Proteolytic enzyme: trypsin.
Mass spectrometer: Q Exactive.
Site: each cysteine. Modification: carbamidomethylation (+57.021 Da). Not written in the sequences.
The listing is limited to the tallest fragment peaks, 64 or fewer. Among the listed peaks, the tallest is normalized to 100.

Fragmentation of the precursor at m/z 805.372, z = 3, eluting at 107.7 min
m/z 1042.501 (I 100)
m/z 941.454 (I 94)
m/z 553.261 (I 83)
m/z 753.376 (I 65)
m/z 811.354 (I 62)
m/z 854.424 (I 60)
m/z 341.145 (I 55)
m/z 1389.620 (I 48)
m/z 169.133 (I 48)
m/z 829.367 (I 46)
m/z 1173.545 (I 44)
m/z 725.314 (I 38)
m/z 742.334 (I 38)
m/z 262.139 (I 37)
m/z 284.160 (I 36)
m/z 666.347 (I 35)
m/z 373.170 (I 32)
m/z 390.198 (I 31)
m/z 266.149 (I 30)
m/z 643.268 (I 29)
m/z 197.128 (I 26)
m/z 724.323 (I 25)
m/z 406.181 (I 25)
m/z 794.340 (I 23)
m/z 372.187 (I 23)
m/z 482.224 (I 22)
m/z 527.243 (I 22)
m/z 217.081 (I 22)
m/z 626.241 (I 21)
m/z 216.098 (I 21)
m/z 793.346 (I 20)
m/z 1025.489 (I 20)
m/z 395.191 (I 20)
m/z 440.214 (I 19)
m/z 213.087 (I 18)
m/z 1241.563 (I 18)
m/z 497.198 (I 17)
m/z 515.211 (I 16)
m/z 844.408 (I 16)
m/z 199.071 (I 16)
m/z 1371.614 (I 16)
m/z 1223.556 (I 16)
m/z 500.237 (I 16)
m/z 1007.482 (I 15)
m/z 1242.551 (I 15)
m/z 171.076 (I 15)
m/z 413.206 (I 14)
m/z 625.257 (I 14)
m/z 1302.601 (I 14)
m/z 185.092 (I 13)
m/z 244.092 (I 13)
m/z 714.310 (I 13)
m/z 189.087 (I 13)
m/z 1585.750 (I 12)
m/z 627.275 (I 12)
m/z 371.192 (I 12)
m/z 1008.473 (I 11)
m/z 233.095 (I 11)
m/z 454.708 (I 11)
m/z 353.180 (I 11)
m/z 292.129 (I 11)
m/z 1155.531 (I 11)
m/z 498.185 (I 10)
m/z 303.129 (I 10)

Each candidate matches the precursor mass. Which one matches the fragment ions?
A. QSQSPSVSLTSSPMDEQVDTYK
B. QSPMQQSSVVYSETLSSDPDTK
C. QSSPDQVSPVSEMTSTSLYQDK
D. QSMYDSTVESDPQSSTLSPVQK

Answer: C (QSSPDQVSPVSEMTSTSLYQDK). For the b and y ions, the match counts are 2 for A, 1 for B, 19 for C and 1 for D.

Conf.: confident
Annotation:
ion	m/z
int(PV-CO)	169.133
int(TS-H2O)	171.076
int(SP)	185.092
int(TS)	189.087
int(PV)	197.128
b2-NH3	199.071
int(PD)	213.087
b2	216.098
int(SE)	217.081
int(MT)	233.095
int(DQ)	244.092
y2	262.139
int(VSP-H2O)	266.149
int(VSP)	284.160
int(YQ)	292.129
b3	303.129
int(PDQ)	341.145
int(SPVS)	371.192
y3-H2O	372.187
y3-NH3	373.170
y3	390.198
int(PVSE)	413.206
int(PDQV)	440.214
b5-H2O	497.198
b5-NH3	498.185
b5	515.211
int(PDQVS)	527.243
y4	553.261
b6-H2O	625.257
b6-NH3	626.241
b6	643.268
y5	666.347
b7-H2O	724.323
b7-NH3	725.314
b7	742.334
y6	753.376
b8-H2O	811.354
b8	829.367
y7	854.424
y8	941.454
b10-H2O	1007.482
b10	1025.489
y9	1042.501
y10-H2O	1155.531
y10	1173.545
b12-H2O	1223.556
b12	1241.563
y12-H2O	1371.614
y12	1389.620
y14	1585.750